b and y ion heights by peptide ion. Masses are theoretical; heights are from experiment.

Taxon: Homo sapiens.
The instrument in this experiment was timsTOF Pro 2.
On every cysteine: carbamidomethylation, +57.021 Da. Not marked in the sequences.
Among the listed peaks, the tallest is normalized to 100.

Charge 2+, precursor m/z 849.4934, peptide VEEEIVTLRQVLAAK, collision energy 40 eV
289.187	40	y3
358.161	100	b3
402.271	49	y4
487.203	71	b4
501.340	59	y5
600.288	54	b5
699.356	65	b6
785.499	14	y7
898.583	71	y8
999.631	67	y9
1098.699	50	y10
1197.647	18	b10
1296.716	49	b11
1409.800	62	b12
1551.874	40	b14

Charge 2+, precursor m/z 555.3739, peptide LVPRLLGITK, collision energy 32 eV
248.160	84	y2
361.245	48	y3
418.266	81	y4
466.314	87	b4
579.398	76	b5
644.434	66	y6
692.482	87	b6
749.503	69	b7
862.587	100	b8
897.588	91	y8
963.635	61	b9
996.656	39	y9

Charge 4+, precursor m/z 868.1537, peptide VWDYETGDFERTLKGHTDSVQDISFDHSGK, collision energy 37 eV
286.155	70	b2
401.182	88	b3
543.252	15	y5
564.245	51	b4
567.265	79	y10++
690.321	66	y6
693.288	37	b5
768.352	70	y14++
777.353	36	y7
794.336	53	b6
806.868	71	b13++
870.915	12	b14++
890.437	55	y8
899.426	35	b15++
966.384	52	b8
967.955	43	b16++
1005.464	45	y9
1018.479	100	b17++
1133.522	24	y10
1169.043	57	b20++
1290.585	50	b22++

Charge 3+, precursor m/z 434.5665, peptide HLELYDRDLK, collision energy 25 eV
251.150	36	b2
260.197	33	y2
380.193	51	b3
461.753	53	y7++
493.277	100	b4
521.751	44	b8++
526.275	72	y8++
531.325	18	y4
578.293	56	b9++
582.817	63	y9++
646.352	28	y5
656.340	55	b5
809.415	35	y6
922.499	23	y7
1042.495	48	b8

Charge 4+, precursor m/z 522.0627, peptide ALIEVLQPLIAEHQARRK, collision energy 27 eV
398.238	74	y6++
427.255	44	b4
462.760	50	y7++
498.278	56	y8++
526.324	32	b5
554.820	87	y9++
611.362	57	y10++
639.408	81	b6
659.889	100	y11++
723.918	62	y12++
767.466	49	b7
778.446	26	b14++
780.460	93	y13++
795.470	34	y6
829.994	39	y14++

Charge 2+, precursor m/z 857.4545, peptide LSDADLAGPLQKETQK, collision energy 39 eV
502.214	64	b5
615.298	83	b6
633.357	73	y5
761.415	100	y6
840.410	51	b9
971.552	83	y8
1028.573	57	y9
1099.611	59	y10
1212.695	46	y11